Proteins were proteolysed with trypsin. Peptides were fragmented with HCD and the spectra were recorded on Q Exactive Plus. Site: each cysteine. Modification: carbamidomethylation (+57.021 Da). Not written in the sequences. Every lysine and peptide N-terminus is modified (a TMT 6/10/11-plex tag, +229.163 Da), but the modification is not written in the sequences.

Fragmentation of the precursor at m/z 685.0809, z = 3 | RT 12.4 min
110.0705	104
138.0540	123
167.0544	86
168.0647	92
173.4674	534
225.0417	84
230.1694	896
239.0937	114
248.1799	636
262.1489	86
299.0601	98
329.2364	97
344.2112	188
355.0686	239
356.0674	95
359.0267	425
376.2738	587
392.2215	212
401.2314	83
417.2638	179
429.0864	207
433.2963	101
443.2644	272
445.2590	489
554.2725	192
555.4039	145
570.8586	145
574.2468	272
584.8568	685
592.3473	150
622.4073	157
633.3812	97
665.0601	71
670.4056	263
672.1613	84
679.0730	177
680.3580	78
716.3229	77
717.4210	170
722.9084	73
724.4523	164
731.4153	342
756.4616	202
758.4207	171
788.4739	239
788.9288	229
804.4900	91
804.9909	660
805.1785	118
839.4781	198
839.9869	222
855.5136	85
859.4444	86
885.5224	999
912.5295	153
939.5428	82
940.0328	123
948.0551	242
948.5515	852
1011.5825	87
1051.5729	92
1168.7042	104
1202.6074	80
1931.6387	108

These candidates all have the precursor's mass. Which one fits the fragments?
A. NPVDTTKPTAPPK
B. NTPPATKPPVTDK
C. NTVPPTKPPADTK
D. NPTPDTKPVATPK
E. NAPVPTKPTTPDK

B, namely NTPPATKPPVTDK.

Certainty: near certain
Annotated peaks: 376.2738 -> y1 +K, 592.3473 -> y3 +TD, 788.4739 -> y5 +PV, 885.5224 -> y6 +P, 443.2644 -> y6^2, 756.4616 -> y10^2, 804.9909 -> y11^2 +P, 855.5136 -> y12^2 +T, 344.2112 -> b1 +N, 445.2590 -> b2 +T, 1168.7042 -> b7, 584.8568 -> b7^2, 633.3812 -> b8^2 +P, 839.4781 -> b12^2, 417.2638 -> a2, 679.0730 -> precursor-H2O^3, 724.4523 -> PPATK internal, 230.1694 -> tag ion, 839.9869 -> b12^2 iso1